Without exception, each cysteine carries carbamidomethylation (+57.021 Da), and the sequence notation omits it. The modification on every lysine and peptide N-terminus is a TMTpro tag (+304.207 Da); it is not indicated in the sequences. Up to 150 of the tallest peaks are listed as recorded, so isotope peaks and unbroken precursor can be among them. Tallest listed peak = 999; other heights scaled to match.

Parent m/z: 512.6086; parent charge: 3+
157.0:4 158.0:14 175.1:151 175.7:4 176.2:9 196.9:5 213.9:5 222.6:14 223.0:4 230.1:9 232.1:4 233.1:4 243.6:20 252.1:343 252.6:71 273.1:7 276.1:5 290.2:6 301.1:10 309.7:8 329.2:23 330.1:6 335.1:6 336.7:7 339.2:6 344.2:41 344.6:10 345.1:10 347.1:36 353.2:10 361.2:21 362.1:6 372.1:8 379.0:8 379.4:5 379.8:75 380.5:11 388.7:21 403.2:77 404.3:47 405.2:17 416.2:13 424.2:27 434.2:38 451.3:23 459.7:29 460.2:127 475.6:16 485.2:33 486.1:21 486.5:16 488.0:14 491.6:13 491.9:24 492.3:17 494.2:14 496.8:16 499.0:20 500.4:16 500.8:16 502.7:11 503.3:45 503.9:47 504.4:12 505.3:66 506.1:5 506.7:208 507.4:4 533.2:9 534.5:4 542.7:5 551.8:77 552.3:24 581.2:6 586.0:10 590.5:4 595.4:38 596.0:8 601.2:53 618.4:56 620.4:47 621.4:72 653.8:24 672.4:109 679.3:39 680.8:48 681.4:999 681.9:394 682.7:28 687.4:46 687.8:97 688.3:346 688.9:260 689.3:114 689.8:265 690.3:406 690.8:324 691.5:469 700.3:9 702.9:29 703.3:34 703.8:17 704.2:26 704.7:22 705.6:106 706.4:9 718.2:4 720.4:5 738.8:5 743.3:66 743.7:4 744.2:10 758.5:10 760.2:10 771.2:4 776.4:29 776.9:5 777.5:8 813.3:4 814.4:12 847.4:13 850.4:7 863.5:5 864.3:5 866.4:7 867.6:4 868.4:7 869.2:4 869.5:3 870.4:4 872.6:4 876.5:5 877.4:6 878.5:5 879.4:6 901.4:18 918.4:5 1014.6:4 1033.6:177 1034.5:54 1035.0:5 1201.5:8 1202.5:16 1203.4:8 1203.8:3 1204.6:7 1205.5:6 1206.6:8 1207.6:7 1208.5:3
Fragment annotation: 175.1 [y1+] | 347.1 [y3+] | 503.3 [y4+] | 252.1 [y4++] | 551.8 [y11++] | 434.2 [b1+] | 505.3 [b2+] | 705.6 [b4+] | 776.4 [b5+] | 424.2 [b6++] | 1033.6 [b8+] | 595.4 [b9++] | 681.4 [b11++] | 329.2 [y3-H2O+] | 485.2 [y4-H2O+] | 687.4 [b4-H2O+] | 460.2 [y9++ or b7++] | 672.4 [b11-H2O++ or y6-NH3+] | 506.7 [prec-H2O+++] | 1034.5 [b8+ 13C]
Best candidate: EALSAAADRGDR
Posterior probability: 99%
Close rivals: -
Elemental formula: C56[13C]7H107N19[15N]2O23; Calculated mass: 1534.8024 Da; Precursor error: +1.0 ppm; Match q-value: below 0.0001; Taxon: Streptomyces formicae; Measured neutral mass: 1534.804 Da; Order taken from the database: L3-S4, A7-D8, G10-D11

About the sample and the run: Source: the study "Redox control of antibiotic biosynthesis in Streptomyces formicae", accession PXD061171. organism=Streptomyces formicae. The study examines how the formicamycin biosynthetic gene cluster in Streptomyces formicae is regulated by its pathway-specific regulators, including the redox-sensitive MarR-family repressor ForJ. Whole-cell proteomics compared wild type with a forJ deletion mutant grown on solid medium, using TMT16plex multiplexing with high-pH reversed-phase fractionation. Sample conditions: material: whole-cell biomass; medium: SFM agar; time: 5 days growth. Enzyme: trypsin. The peptide ions were fragmented by CID; the mass spectrometer was Orbitrap Eclipse. MS2 resolution: low (0.5 m/z tolerance).